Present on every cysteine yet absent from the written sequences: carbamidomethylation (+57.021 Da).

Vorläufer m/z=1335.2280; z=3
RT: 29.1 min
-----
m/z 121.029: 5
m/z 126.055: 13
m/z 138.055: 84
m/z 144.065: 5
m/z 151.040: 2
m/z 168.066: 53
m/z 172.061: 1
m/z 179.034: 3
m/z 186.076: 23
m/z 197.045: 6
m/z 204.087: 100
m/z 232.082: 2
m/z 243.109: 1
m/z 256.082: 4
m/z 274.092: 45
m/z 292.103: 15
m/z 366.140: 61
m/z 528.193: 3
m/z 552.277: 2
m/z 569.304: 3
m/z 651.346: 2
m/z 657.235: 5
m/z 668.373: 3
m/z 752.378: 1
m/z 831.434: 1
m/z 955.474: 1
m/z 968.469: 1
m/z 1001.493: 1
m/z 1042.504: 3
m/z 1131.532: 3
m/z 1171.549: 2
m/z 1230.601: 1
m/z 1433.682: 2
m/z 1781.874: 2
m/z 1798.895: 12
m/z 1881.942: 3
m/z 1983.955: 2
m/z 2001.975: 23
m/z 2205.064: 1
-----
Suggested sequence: VNQNLVYESGSLN[Glycan:HexNAc4Hex5NeuAc2]FSK [very likely]
Molecular formula: C163H259N27O88
Bond coverage: 3 of 15
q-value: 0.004
Protein match: Apolipoprotein B-100 (APOB, P04114)
Fragment ions:
-----
m/z 121.029: 5 [?]
m/z 126.055: 13 [?]
m/z 138.055: 84 [oxonium HexNAc fragment]
m/z 144.065: 5 [oxonium HexNAc fragment]
m/z 151.040: 2 [?]
m/z 168.066: 53 [oxonium HexNAc-2H2O]
m/z 172.061: 1 [?]
m/z 179.034: 3 [?]
m/z 186.076: 23 [oxonium HexNAc-H2O]
m/z 197.045: 6 [?]
m/z 204.087: 100 [oxonium HexNAc]
m/z 232.082: 2 [?]
m/z 243.109: 1 [int NQ]
m/z 256.082: 4 [?]
m/z 274.092: 45 [oxonium NeuAc-H2O]
m/z 292.103: 15 [oxonium NeuAc]
m/z 366.140: 61 [oxonium HexHexNAc]
m/z 528.193: 3 [oxonium Hex2HexNAc]
m/z 552.277: 2 [b5-NH3]
m/z 569.304: 3 [b5]
m/z 651.346: 2 [b6-NH3]
m/z 657.235: 5 [oxonium HexHexNAcNeuAc]
m/z 668.373: 3 [b6]
m/z 752.378: 1 [?]
m/z 831.434: 1 [b7]
m/z 955.474: 1 [?]
m/z 968.469: 1 [y9]
m/z 1001.493: 1 [Y1(2+)]
m/z 1042.504: 3 [?]
m/z 1131.532: 3 [y10]
m/z 1171.549: 2 [?]
m/z 1230.601: 1 [y11]
m/z 1433.682: 2 [?]
m/z 1781.874: 2 [?]
m/z 1798.895: 12 [Y0]
m/z 1881.942: 3 [?]
m/z 1983.955: 2 [?]
m/z 2001.975: 23 [Y1]
m/z 2205.064: 1 [Y2]
-----

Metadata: The sample is from Homo sapiens. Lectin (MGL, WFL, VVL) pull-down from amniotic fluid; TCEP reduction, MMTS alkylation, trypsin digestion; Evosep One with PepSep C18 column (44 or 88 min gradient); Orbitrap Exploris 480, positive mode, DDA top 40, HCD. Sample conditions: material: amniotic fluid. The protease used was trypsin. Analysis was carried out on Orbitrap Exploris 480.